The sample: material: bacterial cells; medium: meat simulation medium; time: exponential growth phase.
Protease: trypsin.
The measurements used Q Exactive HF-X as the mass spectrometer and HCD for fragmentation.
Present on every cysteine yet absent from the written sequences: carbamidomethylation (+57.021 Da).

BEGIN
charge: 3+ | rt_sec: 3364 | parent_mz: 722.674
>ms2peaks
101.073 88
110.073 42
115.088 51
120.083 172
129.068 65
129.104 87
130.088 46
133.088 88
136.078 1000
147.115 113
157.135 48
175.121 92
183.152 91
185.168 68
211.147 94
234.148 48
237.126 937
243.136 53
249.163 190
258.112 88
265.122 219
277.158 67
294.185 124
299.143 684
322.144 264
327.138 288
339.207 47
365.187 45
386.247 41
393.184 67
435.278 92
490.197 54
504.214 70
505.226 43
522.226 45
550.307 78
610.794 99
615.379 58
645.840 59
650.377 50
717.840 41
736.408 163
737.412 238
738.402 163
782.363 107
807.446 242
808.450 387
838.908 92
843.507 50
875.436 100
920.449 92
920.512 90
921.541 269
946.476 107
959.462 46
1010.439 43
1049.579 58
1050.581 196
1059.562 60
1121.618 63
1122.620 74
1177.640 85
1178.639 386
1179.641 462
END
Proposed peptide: YYYIEDEMLAHSVEEFK, almost certain
Mods: none
Formula: C100H140N20O32S
Monoisotopic mass: 2164.9663 Da
Intensity explained: 33%
From protein: 6-phospho-beta-glucosidase (RAK27_10785, A0AAW9JV47)
Taxon: Carnobacterium maltaromaticum
Neutral mass: 2165.000 Da
Peak identities: y1 at 147.115 | y2 at 294.185 | y7 at 875.436 | y8 at 946.476 | y9 at 1059.562 | y12²⁺ at 717.840 | y13²⁺ at 782.363 | y14²⁺ at 838.908 | b2 at 327.138 | y1-H2O at 129.104 | y1-NH3 at 130.088 | y2-NH3 at 277.158 | a2 at 299.143 | imm H at 110.073 | imm F at 120.083 | imm Y at 136.078